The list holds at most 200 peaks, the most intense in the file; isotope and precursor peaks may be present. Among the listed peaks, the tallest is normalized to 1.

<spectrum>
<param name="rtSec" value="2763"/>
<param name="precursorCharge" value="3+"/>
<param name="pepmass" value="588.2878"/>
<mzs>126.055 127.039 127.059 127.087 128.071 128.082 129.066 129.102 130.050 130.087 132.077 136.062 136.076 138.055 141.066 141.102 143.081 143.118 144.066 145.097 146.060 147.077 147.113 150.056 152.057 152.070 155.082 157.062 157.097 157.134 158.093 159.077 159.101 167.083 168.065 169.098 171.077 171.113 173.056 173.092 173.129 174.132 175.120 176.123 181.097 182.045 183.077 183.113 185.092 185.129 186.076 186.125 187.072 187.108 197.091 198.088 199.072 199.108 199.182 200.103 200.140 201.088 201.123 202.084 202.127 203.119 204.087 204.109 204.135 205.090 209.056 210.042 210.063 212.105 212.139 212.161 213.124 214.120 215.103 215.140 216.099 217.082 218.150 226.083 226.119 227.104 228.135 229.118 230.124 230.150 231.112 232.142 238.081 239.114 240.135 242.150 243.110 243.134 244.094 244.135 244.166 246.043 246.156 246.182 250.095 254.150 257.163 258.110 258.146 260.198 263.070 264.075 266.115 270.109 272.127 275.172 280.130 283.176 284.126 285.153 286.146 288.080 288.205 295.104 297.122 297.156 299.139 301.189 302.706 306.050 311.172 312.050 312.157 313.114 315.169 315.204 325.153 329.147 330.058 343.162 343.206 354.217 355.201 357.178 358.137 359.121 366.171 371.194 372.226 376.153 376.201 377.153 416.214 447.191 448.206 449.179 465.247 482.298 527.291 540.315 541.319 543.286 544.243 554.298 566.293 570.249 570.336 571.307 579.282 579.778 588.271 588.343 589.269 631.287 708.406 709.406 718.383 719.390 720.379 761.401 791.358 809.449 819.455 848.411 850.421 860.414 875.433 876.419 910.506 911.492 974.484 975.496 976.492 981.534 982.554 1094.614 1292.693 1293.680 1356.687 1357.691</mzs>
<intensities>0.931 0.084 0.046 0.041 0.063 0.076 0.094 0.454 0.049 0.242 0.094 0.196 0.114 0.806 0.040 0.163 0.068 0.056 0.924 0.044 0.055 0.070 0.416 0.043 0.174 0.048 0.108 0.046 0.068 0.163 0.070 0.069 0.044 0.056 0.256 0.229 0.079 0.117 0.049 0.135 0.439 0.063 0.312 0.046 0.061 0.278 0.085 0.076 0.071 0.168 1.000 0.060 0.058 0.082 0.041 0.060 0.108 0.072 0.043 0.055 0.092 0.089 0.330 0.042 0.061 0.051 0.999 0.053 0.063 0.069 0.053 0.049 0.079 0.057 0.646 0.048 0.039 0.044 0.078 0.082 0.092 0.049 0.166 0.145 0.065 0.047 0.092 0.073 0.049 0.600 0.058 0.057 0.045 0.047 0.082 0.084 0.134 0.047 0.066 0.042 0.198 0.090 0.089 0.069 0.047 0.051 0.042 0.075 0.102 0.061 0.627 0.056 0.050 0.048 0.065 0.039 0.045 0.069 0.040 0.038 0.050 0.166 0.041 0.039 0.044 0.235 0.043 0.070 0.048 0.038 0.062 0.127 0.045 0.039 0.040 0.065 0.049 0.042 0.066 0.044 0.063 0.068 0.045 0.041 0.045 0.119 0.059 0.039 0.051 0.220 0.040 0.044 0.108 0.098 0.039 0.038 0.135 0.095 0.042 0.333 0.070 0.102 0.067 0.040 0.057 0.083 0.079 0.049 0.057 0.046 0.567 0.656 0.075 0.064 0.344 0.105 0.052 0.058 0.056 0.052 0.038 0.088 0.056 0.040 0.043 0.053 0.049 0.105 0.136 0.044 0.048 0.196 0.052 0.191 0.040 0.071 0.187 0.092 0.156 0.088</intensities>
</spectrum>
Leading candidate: DM[+15.9949]IATTPAPAQPK with O-linked sugar of composition HexNAc2 (+406.159 Da) (unlocalised)
Chance of being right: 90%
Next best: none
Explained peaks:
129.10: y1-H2O
130.09: y1-NH3
138.06: HexNAc fragment
144.07: HexNAc fragment
147.11: y1
168.07: HexNAc-2H2O
186.08: HexNAc-H2O
199.07: b2-CH4SO
204.09: HexNAc
205.09: HexNAc iso1
240.14: int APA
244.17: y2
263.07: b2
264.08: b2 iso1
297.16: int PAQ
312.16: b3-CH4SO
354.22: y3-H2O
371.19: int ATTP
376.15: b3
377.15: b3 iso1
447.19: b4
465.25: int PAPAQ
540.32: y5
541.32: y5 iso1
708.41: y7
709.41: y7 iso1
809.45: y8
910.51: y9
981.53: y10
1094.61: y11
1356.69: Y0
1357.69: Y0 iso1

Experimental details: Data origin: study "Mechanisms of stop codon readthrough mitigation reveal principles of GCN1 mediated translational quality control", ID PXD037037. The study's record names Caenorhabditis elegans and Homo sapiens. The sample was digested using trypsin. Acquisition details: instrument Q Exactive HF, fragmentation HCD.